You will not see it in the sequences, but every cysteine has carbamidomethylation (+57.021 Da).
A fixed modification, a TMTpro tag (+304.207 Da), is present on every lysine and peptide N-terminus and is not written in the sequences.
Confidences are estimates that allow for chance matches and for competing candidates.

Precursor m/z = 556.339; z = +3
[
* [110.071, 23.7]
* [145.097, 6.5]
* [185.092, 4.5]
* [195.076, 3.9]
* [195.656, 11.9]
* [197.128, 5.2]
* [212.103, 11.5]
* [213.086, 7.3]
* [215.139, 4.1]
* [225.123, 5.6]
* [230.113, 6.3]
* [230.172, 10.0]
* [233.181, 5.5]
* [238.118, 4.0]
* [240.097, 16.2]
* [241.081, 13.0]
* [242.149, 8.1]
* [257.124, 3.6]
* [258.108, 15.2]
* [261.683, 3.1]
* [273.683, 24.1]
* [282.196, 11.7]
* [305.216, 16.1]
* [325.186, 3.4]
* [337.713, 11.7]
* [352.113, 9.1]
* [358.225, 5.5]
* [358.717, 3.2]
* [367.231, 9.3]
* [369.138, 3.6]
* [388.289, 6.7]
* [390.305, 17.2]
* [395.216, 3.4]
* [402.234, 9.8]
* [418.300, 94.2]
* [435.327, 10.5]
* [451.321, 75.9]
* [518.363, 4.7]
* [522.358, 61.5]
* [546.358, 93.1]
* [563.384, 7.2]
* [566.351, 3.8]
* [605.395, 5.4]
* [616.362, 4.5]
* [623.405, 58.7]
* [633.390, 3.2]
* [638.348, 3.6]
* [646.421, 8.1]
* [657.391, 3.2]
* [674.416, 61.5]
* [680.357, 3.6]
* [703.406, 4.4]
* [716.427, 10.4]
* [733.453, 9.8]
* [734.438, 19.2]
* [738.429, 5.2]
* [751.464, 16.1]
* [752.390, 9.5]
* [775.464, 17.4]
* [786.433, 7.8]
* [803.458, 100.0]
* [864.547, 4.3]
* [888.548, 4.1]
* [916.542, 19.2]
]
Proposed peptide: IQQELQTAK
Est. probability: 99%
Modified residues: only the fixed ones
Theoretical neutral mass: 1665.9911 Da
Matched intensity: 75%
Species: Homo sapiens
Annotated peaks: {"int. QT-H2O": 212.103, "int. QT": 230.113, "int. QE-H2O": 240.097, "int. LQ": 242.149, "int. QQ": 257.124, "int. QE": 258.108, "y2^2": 261.683, "intact tag": 305.216, "y4-H2O^2": 367.231, "a1": 390.305, "b1": 418.300, "y1": 451.321, "a2": 518.363, "y2": 522.358, "b2": 546.358, "y3-H2O": 605.395, "y3": 623.405, "a3": 646.421, "b3-NH3": 657.391, "b3": 674.416, "y4-H2O": 733.453, "y4-NH3": 734.438, "y4": 751.464, "a4": 775.464, "b4-NH3": 786.433, "b4": 803.458, "y5": 864.547, "a5": 888.548, "b5": 916.542}

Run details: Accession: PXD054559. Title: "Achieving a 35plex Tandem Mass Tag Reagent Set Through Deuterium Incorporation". Species: Homo sapiens. Conditions of this sample: material: cells. Protease used: trypsin. Spectra were acquired by HCD fragmentation.